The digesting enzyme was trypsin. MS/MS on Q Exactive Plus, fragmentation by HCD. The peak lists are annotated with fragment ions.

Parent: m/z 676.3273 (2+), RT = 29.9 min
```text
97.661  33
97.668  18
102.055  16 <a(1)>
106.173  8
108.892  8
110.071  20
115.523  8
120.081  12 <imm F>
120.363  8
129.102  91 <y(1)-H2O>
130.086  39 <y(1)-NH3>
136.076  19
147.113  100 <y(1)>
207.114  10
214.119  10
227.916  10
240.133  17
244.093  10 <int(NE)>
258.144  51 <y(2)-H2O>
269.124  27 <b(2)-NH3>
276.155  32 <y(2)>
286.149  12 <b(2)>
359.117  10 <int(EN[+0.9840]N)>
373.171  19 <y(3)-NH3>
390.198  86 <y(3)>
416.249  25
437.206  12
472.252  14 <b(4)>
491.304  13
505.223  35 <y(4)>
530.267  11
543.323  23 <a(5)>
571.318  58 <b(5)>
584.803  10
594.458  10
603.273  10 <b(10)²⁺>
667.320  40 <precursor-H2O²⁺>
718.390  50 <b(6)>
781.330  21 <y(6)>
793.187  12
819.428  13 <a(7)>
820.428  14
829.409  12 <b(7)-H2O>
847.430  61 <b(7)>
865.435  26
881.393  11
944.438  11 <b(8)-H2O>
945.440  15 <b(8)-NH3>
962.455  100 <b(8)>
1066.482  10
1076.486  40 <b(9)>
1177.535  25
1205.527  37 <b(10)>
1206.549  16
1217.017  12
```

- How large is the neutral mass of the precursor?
  The m/z less the proton mass (1.00728), all multiplied by 2, is 1350.640 Da.

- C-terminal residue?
  Lysine [K].

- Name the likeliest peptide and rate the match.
  ERSVVFEN[+0.9840]NEK
Confidence: secure

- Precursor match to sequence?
  Theoretical m/z = 676.3281, thus error = -1.1 ppm.